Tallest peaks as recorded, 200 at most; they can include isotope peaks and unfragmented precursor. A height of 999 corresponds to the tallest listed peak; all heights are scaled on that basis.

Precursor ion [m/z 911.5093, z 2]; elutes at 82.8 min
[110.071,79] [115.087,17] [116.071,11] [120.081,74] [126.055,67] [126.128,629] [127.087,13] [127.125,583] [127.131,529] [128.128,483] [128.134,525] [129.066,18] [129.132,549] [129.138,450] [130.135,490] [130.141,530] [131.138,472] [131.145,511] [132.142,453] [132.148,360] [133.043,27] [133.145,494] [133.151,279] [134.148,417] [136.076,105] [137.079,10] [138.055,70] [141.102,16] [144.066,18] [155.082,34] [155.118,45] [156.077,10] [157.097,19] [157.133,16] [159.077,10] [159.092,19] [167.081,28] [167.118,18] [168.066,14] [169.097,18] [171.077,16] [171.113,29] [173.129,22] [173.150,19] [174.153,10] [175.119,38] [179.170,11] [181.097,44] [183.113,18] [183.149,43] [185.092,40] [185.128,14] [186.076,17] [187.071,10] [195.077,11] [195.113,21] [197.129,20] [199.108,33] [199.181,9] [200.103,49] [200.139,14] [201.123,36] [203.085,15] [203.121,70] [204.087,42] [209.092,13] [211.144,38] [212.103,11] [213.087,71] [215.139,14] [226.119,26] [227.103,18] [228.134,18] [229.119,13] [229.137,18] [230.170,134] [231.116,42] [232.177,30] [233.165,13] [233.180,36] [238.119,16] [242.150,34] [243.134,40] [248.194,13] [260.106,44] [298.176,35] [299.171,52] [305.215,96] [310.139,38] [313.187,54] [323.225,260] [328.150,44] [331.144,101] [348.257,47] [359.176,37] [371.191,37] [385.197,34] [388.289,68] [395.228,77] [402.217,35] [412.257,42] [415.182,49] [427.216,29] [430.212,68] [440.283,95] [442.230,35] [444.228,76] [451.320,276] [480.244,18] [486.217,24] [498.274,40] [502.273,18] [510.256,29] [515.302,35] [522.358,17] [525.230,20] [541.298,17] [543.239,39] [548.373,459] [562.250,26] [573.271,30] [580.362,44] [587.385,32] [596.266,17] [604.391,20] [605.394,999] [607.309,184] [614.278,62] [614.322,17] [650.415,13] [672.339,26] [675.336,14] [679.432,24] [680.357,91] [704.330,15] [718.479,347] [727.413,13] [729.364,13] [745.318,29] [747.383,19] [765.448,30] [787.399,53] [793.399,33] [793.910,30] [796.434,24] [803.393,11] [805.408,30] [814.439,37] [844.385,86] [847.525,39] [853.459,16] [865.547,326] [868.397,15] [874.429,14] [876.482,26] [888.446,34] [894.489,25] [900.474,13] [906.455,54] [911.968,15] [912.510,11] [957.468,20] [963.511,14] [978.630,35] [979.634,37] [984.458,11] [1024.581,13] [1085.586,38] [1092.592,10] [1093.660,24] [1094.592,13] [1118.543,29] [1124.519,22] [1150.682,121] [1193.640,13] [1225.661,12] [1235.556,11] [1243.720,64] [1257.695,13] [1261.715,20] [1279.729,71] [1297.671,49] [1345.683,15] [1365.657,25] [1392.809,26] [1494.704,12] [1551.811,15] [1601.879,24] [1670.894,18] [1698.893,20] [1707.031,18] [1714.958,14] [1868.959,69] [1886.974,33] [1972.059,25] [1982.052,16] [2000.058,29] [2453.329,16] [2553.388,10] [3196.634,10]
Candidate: VMAGALEGDIFIGPK(+304.21)
Certainty: 50%
Next best: VMAGALEGDLFIGPK(+304.21), probability 50%
Peak annotations (first sequence): 451.320 is y1, 548.373 is y2, 605.394 is y3, 718.479 is y4, 865.547 is y5, 978.630 is y6, 1093.660 is y7, 1150.682 is y8, 1279.729 is y9, 1392.809 is y10, 231.116 is b2, 359.176 is b4, 430.212 is b5, 672.339 is b7, 729.364 is b8, 844.385 is b9, 957.468 is b10, 587.385 is y3-H2O, 1261.715 is y9-H2O, 853.459 is y14-NH3++, 203.121 is a2, 402.217 is a5, 127.087 is int. GP-CO, 129.066 is int. AG, 155.082 is int. GP, 157.133 is int. AL-CO, 159.077 is int. EG-CO, 171.113 is int. IG, 185.128 is int. AL, 187.071 is int. EG, 200.103 is int. AGA, 201.123 is int. DI-CO, 203.085 is int. MA, 215.139 is int. LE-CO, 229.119 is int. DI, 242.150 is int. GAL, 243.134 is int. LE, 260.106 is int. MAG, 313.187 is int. AGAL, 331.144 is int. MAGA, 371.191 is int. GALE, 415.182 is int. LEGD, 120.081 is imm. F, 305.215 is cleaved tag, 126.128 is reporter ion, 127.125 is reporter ion, 127.131 is reporter ion, 128.128 is reporter ion, 128.134 is reporter ion, 129.132 is reporter ion, 129.138 is reporter ion, 130.135 is reporter ion, 130.141 is reporter ion, 131.138 is reporter ion, 131.145 is reporter ion, 132.142 is reporter ion, 132.148 is reporter ion, 133.145 is reporter ion, 133.151 is reporter ion, 134.148 is reporter ion, 979.634 is y6 M+1

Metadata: Source species: Rattus norvegicus. Recorded for this sample: material: hippocampus; time: young adult (8 weeks old at start); tmt mix: ethanol gavage and water gavage rats; fraction: 24. Digested with trypsin. Run on Q Exactive HF.